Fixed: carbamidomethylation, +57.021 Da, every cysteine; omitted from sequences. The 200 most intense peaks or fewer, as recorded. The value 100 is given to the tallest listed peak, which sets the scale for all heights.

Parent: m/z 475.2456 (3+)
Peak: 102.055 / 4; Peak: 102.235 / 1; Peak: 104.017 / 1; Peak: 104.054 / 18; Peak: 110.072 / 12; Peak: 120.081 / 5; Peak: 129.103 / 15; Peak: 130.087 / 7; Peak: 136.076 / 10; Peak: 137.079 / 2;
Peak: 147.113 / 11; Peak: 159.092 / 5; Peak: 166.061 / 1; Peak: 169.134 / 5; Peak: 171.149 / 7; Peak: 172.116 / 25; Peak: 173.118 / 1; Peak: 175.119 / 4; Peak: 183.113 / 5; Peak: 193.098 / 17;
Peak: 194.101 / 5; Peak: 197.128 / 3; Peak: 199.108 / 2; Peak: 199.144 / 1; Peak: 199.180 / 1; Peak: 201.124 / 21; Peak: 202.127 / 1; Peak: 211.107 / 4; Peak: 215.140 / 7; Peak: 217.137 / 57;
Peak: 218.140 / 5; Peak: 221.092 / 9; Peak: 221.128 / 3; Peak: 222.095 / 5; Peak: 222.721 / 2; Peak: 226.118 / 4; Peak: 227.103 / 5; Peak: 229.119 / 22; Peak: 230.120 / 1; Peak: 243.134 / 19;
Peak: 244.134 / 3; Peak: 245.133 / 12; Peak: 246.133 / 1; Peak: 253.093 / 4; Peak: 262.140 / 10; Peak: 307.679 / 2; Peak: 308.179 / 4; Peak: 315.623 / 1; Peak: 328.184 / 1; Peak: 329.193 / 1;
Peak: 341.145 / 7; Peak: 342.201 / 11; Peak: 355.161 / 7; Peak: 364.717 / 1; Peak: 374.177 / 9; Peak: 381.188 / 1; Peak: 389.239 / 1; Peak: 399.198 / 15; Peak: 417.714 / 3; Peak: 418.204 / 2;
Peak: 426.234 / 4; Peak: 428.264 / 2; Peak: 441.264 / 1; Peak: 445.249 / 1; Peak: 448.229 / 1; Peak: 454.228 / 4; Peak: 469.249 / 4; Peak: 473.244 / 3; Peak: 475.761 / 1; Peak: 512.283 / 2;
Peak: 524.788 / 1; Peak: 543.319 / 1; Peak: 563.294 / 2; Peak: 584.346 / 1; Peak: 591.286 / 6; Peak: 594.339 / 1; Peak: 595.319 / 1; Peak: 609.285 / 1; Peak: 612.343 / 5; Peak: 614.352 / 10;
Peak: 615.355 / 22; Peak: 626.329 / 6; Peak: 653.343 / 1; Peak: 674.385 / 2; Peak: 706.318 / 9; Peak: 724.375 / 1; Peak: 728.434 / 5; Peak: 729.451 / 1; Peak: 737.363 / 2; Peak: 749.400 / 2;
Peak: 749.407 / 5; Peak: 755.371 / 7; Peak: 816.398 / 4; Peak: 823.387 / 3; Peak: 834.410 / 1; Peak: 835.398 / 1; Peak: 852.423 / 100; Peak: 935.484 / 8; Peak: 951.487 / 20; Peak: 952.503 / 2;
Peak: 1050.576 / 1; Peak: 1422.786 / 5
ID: MLEVVPENIHDK
Certainty: high, 99%
Modified residues: none | Theoretical neutral mass: 1422.7177 Da | Precursor error: -1.9 ppm | Explained intensity: 67% | Protein match: Fructose-1,6-bisphosphatase (SMACR_03433, A0A8S8ZIH3) | Protein positions: 319-330 | Taxon: Sordaria macrospora | Stretches of unproven order: M1-L2
Assigned peaks: 102.055 (immonium E), 104.054 (immonium M), 110.072 (immonium H), 129.103 (y1-H2O), 130.087 (y1-NH3), 147.113 (y1), 169.134 (int VP-CO), 171.149 (int VV-CO), 197.128 (int VP), 199.108 (int PE-CO), 199.144 (int VV), 201.124 (int EV-CO), 202.127 (int EV-CO isotope), 211.107 (int EV-H2O), 215.140 (int LE-CO), 217.137 (a2), 218.140 (a2 isotope), 227.103 (int PE), 229.119 (int EV), 230.120 (int EV isotope), 243.134 (int LE), 245.133 (b2), 253.093 (int HD), 262.140 (y2), 341.145 (int PEN), 342.201 (int LEV), 374.177 (b3), 381.188 (y3-H2O), 399.198 (y3), 417.714 (y7-H2O 2+), 418.204 (y7-NH3 2+), 445.249 (a4), 454.228 (int PENI), 469.249 (parent-H2O 3+), 473.244 (b4), 512.283 (y4), 626.329 (y5), 706.318 (int PENIHD), 737.363 (y6-H2O), 755.371 (y6), 834.410 (y7-H2O), 835.398 (y7-NH3), 852.423 (y7), 951.487 (y8)

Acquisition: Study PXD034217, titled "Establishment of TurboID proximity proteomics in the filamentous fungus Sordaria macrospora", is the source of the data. The sample was sourced from Sordaria macrospora. Conditions of this sample: material: mycelium; medium: Sordaria Westergaard's medium with 50 nM biotin and 40 mg/L arginine; time: 4 days growth; treatment: biotin boost 10 µM, 30 min; extract: biotin affinity purification (Strep-Tactin). Proteins were cut into peptides with trypsin. Spectra were acquired on Q Exactive HF. Peaks come from MaxQuant's processed lists, in which most multiply charged fragments are given as 1+.